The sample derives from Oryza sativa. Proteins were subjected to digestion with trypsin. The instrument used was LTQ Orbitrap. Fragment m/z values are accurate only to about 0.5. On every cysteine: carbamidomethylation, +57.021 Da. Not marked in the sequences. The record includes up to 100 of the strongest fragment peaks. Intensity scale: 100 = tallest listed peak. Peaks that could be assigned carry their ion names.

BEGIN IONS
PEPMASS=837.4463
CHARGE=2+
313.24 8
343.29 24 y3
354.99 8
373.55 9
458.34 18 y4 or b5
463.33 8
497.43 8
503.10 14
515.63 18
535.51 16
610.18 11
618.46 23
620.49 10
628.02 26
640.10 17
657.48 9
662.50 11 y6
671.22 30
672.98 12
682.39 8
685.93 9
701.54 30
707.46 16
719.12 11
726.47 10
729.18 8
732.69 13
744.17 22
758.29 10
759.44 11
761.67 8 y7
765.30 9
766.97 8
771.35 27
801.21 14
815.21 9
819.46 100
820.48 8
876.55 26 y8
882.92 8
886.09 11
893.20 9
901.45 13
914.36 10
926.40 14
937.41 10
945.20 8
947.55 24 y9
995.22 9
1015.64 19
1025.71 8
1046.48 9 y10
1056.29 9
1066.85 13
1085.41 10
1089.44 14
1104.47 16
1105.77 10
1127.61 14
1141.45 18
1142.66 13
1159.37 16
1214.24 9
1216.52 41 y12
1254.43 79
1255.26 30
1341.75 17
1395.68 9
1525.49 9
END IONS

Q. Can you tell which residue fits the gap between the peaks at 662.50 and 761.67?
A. gap=99.17; residue=valine (V); residue mass=99.07

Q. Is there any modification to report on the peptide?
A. No, there is none to report.

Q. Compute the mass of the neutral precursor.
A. 1672.878 Da, found by subtracting 1.00728 from the m/z and multiplying the difference by 2.

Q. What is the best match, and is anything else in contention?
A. SVTGLGLVADVFGDPAR
Probability correct: 99%

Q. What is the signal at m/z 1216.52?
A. Peak m/z 1216.52 -> y12: the last 12 residues (GLVADVFGDPAR), charge 1+.

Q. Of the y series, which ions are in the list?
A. y3, y6, y7, y8, y9, y10 and y12.

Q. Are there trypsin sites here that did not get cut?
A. None.

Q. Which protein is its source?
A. Amidophosphoribosyltransferase (Os05g0430800, Q0DHY3), residues 123 to 139.